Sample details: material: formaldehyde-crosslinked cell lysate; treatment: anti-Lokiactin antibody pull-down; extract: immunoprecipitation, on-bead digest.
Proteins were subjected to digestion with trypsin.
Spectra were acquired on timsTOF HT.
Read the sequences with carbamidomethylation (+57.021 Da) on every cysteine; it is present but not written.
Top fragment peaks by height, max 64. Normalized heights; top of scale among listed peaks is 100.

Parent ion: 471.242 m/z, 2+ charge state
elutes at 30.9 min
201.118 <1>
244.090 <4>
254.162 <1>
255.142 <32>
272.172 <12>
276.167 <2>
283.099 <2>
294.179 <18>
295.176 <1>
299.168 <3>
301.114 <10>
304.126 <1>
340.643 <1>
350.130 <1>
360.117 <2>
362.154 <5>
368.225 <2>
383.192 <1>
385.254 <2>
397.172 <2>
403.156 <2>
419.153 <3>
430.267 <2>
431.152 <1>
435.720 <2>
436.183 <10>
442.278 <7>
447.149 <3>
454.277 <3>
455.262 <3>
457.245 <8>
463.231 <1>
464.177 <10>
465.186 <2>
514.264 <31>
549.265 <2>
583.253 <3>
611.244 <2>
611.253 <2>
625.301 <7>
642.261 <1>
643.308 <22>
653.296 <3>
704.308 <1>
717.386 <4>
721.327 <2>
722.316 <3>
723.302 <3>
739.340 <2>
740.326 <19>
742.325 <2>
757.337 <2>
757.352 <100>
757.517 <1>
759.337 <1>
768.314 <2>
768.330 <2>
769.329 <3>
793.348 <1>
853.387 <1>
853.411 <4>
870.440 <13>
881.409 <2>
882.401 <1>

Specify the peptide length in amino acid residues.
Residues: 8.

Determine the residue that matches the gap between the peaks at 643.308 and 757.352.
Gap of 114.044 observed, consistent with residue mass 114.043 for asparagine (N).

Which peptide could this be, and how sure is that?
ALNEGYFK
Probability: 99%

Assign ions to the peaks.
int NE (244.090); y(2) (294.179); b(3) (299.168); int NEG (301.114); y(7)^2 (435.720); y(3) (457.245); int NEGY (464.177); y(4) (514.264); y(5)-H2O (625.301); y(5) (643.308); y(6)-H2O (739.340); y(6)-NH3 (740.326); y(6) (757.352); y(7)-NH3 (853.411); y(7) (870.440)